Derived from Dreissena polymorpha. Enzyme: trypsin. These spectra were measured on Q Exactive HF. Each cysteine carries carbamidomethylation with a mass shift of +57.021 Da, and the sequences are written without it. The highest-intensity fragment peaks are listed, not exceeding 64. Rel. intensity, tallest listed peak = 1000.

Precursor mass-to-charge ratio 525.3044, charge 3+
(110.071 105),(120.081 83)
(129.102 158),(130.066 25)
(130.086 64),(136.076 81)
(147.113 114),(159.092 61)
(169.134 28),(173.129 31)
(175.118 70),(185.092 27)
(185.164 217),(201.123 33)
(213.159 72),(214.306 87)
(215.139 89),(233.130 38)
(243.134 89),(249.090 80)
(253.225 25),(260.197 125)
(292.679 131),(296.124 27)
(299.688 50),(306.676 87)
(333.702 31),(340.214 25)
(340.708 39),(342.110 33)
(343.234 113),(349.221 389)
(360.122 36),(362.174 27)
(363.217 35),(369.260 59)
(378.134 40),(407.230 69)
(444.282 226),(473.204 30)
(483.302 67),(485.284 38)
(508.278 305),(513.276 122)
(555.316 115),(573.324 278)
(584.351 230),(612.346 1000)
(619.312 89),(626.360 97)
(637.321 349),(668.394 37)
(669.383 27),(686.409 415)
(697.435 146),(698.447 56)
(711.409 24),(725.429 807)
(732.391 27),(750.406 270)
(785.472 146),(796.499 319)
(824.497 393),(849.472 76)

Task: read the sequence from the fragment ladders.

With a charge of 3+, the precursor at m/z 525.3044 amounts to 1572.891 Da as a neutral molecule.

y series, read from the C-terminus, starting from water plus a proton (19.018):
y1 147.113: +128.095 = K
y2 260.197: +113.084 = L/I
y3 407.230: +147.033 = M(+15.99)
y4 508.278: +101.048 = T
y5 637.321: +129.043 = E
y6 750.406: +113.085 = L/I
y7 849.472: +99.066 = V
What is left from the last y ion to MH+: 724.43 = a gap, not read here

Stepping through the b ions from the N-terminus, beginning from a proton (1.007):
b2 213.159: +212.152 = a mass that would fit L/I + V
b3 369.260: +156.101 = R
b4 483.302: +114.042 = N
b5 612.346: +129.044 = E
b6 725.429: +113.083 = L/I
b7 824.497: +99.068 = V

These singly charged ions give only part of the sequence: [212.152]RNELVLETM[Oxidation]LK. L is written for L/I.

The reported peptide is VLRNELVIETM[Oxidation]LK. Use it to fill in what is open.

212.152: VL, 212.152 by calculation
Calculated mass 1572.891 Da; observed 1572.891 Da.

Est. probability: 0.95
Ion assignments: 612.346 b5; 725.429 b6; 686.409 y6-CH4SO; 824.497 b7; 637.321 y5; 796.499 a7; 508.278 y4; 573.324 y5-CH4SO; 750.406 y6; 584.351 a5; 444.282 y4-CH4SO; 185.164 a2; 129.102 y1-H2O; 697.435 a6; 785.472 y7-CH4SO; 260.197 y2; 513.276 int LRNE; 147.113 y1; 343.234 y3-CH4SO; 619.312 y5-H2O; 243.134 int EL; 215.139 int EL-CO; 306.676 b5++; 249.090 int TM[Oxidation]; 849.472 y7; 213.159 b2; 407.230 y3; 483.302 b4; 130.086 y1-NH3; 369.260 b3; 378.134 int ETM[Oxidation]; 360.122 int ETM[Oxidation]-H2O; 363.217 b6++; 732.391 y6-H2O; 362.174 int TM[Oxidation]L